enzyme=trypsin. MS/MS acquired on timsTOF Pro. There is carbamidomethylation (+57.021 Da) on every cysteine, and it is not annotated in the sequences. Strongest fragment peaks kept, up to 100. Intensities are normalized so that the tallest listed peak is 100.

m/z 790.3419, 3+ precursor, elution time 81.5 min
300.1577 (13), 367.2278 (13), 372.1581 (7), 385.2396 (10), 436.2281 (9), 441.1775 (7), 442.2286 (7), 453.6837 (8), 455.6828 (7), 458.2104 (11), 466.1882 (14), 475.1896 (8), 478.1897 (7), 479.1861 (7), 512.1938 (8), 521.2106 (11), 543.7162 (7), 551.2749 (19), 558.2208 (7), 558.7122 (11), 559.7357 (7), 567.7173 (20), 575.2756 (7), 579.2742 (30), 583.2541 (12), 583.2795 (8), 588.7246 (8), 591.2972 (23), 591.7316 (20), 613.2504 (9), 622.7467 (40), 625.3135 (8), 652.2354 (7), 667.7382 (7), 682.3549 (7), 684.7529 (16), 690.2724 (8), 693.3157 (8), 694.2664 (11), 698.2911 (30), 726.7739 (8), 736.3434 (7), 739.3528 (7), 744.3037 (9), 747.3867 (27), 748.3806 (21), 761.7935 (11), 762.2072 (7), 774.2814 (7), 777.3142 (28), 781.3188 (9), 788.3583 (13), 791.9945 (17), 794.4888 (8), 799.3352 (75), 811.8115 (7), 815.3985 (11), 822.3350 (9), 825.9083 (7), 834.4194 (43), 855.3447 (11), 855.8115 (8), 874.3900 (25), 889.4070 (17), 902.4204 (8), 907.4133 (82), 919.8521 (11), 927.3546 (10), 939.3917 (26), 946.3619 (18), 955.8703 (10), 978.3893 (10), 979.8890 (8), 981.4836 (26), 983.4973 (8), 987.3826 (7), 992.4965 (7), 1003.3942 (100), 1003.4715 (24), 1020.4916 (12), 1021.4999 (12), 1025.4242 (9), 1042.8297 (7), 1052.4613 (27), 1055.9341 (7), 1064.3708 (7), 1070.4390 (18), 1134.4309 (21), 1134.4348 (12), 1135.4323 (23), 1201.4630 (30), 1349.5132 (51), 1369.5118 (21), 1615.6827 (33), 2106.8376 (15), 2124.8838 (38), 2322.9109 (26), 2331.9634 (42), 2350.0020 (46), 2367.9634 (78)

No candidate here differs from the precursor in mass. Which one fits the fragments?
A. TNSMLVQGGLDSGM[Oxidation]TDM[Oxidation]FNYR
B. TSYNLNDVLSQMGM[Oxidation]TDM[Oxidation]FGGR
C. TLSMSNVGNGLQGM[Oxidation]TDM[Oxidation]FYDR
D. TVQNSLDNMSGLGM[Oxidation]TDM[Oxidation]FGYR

TSYNLNDVLSQMGM[Oxidation]TDM[Oxidation]FGGR, choice B. b and y ions matched to peaks: 1 for A, 14 for B, 0 for C and 0 for D.

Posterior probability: 99%
Labelled peaks: 436.2281 (y4); 442.2286 (int(LNDV)); 466.1882 (b4); 551.2749 (a5); 558.7122 (y10-H2O^2); 567.7173 (y10^2); 579.2742 (b5); 583.2541 (y5); 622.7467 (y11-H2O^2); 693.3157 (b6); 698.2911 (y6); 781.3188 (y7-H2O); 799.3352 (y7); 889.4070 (b8-H2O); 907.4133 (b8); 939.3917 (y9-CH4SO); 946.3619 (y8); 992.4965 (a9); 1003.3942 (y9); 1003.4715 (b9-NH3); 1020.4916 (b9); 1021.4999 (b9 13C); 1070.4390 (y10-CH4SO); 1134.4348 (y10); 1349.5132 (y12)